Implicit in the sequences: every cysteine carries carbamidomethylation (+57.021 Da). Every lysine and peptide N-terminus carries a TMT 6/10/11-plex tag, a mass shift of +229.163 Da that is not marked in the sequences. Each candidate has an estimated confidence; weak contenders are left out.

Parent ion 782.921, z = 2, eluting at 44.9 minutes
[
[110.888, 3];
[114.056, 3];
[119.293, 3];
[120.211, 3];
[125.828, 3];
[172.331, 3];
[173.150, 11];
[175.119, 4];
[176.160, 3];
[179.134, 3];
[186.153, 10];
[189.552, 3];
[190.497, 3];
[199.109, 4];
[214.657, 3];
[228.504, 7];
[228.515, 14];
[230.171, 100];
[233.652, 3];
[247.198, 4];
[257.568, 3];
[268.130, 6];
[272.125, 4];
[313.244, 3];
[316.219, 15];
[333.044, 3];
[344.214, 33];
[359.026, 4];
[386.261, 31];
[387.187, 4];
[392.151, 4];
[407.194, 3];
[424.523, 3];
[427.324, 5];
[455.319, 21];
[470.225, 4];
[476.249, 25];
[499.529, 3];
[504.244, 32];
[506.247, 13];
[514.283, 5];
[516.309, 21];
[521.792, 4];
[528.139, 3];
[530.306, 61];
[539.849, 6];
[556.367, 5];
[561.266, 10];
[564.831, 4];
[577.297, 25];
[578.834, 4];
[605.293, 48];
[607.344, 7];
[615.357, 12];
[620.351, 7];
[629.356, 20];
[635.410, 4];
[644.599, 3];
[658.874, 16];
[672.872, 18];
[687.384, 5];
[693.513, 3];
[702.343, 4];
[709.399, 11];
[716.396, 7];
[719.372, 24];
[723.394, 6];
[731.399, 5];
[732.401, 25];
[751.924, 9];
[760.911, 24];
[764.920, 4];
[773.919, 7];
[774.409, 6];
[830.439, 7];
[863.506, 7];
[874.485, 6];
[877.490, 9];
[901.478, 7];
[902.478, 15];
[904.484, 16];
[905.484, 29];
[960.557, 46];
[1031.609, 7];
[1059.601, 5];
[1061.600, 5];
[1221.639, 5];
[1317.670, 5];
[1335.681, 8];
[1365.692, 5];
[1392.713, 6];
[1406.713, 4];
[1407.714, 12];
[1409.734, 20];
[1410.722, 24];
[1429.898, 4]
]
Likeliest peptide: NCTPKPTSTT, 99%
Calculated monoisotopic mass: 1563.8332 Da; Cleavages seen: 9 of 9; Protein: Pyruvate kinase 1 (CDC19, P00549); Residues: 370-379; Organism: Saccharomyces cerevisiae; Measured neutral mass: 1563.827 Da; Termini: one end was not made by the enzyme
Ion assignments:
  230.17 intact tag
  530.31 b5^2
  605.29 b3
  960.56 y7
  344.21 b1
  504.24 b2
  476.25 a2
  577.30 a3
  629.36 b7^2
  672.87 b8^2
  316.22 a1
  506.25 y5
  620.35 b7-H2O^2
  716.40 int CTPK
  863.51 y6
  773.92 precursor-H2O^2
  1031.61 a5
  774.41 precursor-NH3^2
  723.39 b9^2
  1061.60 y8
  1059.60 b5
  1221.64 y9
  556.37 int TPK
  387.19 int PTST
  521.79 b5-NH3^2
  578.83 b6^2
  702.34 b4

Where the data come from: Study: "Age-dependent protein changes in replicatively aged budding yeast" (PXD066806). Species of origin: Saccharomyces cerevisiae. Sample conditions: strain: BY4743 (diploid); material: isolated nuclei. The protease used was trypsin. Spectrometer: Q Exactive.